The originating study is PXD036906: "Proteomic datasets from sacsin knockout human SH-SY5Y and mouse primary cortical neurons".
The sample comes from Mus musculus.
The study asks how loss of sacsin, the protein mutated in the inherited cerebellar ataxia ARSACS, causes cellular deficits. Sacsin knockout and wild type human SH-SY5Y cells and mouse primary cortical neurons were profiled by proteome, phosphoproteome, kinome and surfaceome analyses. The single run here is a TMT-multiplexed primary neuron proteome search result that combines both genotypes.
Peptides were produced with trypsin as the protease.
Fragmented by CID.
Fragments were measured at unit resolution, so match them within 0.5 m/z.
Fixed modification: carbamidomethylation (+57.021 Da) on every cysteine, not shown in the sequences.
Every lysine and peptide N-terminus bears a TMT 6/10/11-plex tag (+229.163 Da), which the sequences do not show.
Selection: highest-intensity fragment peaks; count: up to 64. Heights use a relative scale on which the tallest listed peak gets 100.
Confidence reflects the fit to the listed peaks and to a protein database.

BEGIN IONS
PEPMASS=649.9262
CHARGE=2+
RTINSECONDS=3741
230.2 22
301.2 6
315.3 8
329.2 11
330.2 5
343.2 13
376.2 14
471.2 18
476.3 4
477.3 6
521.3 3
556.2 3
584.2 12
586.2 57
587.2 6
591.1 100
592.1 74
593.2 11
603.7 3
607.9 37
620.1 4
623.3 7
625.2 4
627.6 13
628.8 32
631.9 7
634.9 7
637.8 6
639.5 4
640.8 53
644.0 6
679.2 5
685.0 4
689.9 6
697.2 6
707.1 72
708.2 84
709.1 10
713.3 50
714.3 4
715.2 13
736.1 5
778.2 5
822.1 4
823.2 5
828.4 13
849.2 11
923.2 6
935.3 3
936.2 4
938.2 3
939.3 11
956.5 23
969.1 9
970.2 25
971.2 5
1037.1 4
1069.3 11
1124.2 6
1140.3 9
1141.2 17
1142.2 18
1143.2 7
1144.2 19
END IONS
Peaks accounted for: 376.2 -> y1+ +K; 586.2 -> y3+ +PL; 715.2 -> y4+ +E; 828.4 -> y5+ +L; 956.5 -> y6+ +Q; 343.2 -> b1+ +I; 471.2 -> b2+ +Q; 584.2 -> b3+ +L; 713.3 -> b4+ +E; 697.2 -> y4-H2O+; 556.2 -> a3+; 640.8 -> prec-H2O++; 587.2 -> y3+ 13C; 714.3 -> b4+ 13C
Call: IQLEPLK [uncertain] or LQIEPLK [uncertain]